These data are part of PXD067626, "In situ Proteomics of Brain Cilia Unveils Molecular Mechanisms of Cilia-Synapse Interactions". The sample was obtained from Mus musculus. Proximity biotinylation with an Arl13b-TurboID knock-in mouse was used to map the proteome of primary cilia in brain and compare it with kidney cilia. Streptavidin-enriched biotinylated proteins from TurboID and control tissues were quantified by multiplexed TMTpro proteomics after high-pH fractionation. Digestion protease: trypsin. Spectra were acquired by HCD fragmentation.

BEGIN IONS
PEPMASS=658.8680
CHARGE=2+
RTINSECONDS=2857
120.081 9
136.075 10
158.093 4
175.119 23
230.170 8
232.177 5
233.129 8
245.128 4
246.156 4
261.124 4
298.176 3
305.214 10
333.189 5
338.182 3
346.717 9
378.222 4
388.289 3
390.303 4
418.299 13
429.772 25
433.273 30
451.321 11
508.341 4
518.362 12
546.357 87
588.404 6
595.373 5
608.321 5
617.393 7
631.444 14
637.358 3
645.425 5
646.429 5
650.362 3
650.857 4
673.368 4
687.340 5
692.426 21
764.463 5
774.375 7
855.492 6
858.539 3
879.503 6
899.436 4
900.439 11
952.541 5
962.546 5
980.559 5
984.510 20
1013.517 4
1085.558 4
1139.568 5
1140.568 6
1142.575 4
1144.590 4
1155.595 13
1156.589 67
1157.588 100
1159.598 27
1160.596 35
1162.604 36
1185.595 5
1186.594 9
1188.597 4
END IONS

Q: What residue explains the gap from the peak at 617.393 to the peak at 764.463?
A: The two peaks differ by 147.070; this matches phenylalanine (F), residue mass 147.068.

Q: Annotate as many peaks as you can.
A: y_1 +R (175.119), y_2 +Y (338.182), y_7 (899.436), b_1 +(tmtpro)-L (418.299), b_2 +Q (546.357), b_3 +A (617.393), b_4 +F (764.463), y_1-NH3 (158.093), a_1 (390.303), a_2 (518.362), imm. F (120.081), imm. Y (136.075), cleaved tag (305.214)

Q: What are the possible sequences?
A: (tmtpro)-LQAFNTYR - 0.99